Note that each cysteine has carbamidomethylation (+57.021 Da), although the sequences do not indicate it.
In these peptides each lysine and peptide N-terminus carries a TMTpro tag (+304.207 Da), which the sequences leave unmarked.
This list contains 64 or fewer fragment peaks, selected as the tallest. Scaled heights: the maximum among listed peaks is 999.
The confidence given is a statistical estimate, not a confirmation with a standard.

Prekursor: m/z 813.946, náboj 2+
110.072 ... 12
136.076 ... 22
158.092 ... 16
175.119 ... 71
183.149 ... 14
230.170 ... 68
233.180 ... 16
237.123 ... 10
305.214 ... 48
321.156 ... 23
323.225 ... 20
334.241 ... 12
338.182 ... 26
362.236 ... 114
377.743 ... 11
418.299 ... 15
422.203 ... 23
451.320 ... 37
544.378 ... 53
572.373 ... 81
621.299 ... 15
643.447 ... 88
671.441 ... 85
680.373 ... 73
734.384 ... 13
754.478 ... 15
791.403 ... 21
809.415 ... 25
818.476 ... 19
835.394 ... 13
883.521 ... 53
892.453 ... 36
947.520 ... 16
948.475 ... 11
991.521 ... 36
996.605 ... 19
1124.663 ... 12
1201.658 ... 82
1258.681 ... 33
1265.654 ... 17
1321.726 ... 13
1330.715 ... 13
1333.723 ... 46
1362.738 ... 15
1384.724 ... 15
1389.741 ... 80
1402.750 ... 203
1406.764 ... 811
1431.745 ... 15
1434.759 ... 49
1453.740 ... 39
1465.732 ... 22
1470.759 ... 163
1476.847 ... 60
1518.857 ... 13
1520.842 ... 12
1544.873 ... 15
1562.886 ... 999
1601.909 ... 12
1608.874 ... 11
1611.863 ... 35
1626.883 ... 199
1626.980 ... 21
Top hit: GPIVM(+15.99)ELQTYR (99%)
Modified residues: oxidation on M5
Matched intensity: 31%
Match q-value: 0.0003
Source protein: Pyruvate dehydrogenase E1 component subunit alpha (PDHA1, A0A9F5N4L9)
Location: 223-233
Organism: Python bivittatus
Residues the ladder does not order: P2-I3, L7-T9
Matched peaks: 136.076 (immonium Y), 158.092 (y1-17), 175.119 (y1), 305.214 (cleaved tag), 321.156 (y2-17), 334.241 (a1), 338.182 (y2), 362.236 (b1), 422.203 (y3-17), 544.378 (a3), 572.373 (b3), 643.447 (a4), 671.441 (b4), 680.373 (y5), 754.478 (b5-64), 791.403 (y6-18), 809.415 (y6), 818.476 (b5), 883.521 (b6-64), 892.453 (y7-64), 947.520 (b6), 991.521 (y8-64), 996.605 (b7-64), 1124.663 (b8-64), 1201.658 (y10-64), 1265.654 (y10), 1434.759 (b10-18), 1626.883 (prec)

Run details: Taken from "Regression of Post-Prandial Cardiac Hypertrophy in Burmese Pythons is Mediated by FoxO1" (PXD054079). Biological source: Python bivittatus. The sample: material: heart ventricle tissue; mixed: pooled feeding timepoints (TMT multiplex). The enzyme used for digestion was trypsin. These spectra were measured on Q Exactive HF-X. Fragment m/z values are singly charged equivalents where a charge could be assigned, and as recorded otherwise.